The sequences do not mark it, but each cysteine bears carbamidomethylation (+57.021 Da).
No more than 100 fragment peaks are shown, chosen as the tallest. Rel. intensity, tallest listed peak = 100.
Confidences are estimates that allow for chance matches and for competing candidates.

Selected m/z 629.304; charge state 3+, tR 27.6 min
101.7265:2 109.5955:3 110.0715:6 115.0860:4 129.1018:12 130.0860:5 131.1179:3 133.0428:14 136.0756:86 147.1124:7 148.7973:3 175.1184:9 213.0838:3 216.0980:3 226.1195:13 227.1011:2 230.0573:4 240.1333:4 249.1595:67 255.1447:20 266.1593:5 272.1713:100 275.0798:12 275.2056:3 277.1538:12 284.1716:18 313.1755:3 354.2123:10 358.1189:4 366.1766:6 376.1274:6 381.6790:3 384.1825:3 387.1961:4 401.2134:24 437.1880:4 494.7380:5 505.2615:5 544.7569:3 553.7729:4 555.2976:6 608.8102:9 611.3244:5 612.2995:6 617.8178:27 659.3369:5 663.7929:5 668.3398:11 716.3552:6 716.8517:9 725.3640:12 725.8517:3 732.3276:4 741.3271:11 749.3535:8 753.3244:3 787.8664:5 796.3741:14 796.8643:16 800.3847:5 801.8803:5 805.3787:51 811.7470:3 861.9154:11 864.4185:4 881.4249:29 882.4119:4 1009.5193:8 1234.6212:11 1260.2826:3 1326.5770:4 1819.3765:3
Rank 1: YLCNTPQKPNDRDHK
Match probability: 0.99
PTMs: only the fixed ones; Calculated mass: 1884.8901 Da; Matched intensity: 65%; Bond coverage: 10 of 14; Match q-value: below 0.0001; Protein match: Long-chain fatty acid transport protein 2 (Slc27a2, O35488); Position in protein: 318-332; Species: Mus musculus
Peak annotations:
y1 147.11
y2 284.17
y4 555.30
y7 881.42
y8 1009.52
y8²⁺ 505.26
y10 1234.62
y10²⁺ 617.82
y11²⁺ 668.34
y12²⁺ 725.36
y13²⁺ 805.38
y14²⁺ 861.92
b2 277.15
b3 437.19
b13²⁺ 801.88
y1-H2O 129.10
y1-NH3 130.09
y2-H2O 266.16
y6-NH3²⁺ 384.18
y10-H2O²⁺ 608.81
y11-H2O²⁺ 659.34
y12-H2O²⁺ 716.36
y12-NH3²⁺ 716.85
y13-H2O²⁺ 796.37
y13-NH3²⁺ 796.86
b8-NH3²⁺ 494.74
a2 249.16
int. NT 216.10
int. PQ 226.12
int. CN 275.08
int. PQK 354.21
int. CNT-H2O 358.12
int. CNT 376.13
immonium H 110.07
immonium C(cam) 133.04
immonium Y 136.08

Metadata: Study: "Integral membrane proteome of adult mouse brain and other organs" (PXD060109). The sample was prepared from Mus musculus. Recorded for this sample: genotype: wild type; material: kidney; extract: integral membrane fraction (carbonate-extracted); time: adult. The peptides come from proteins digested with trypsin.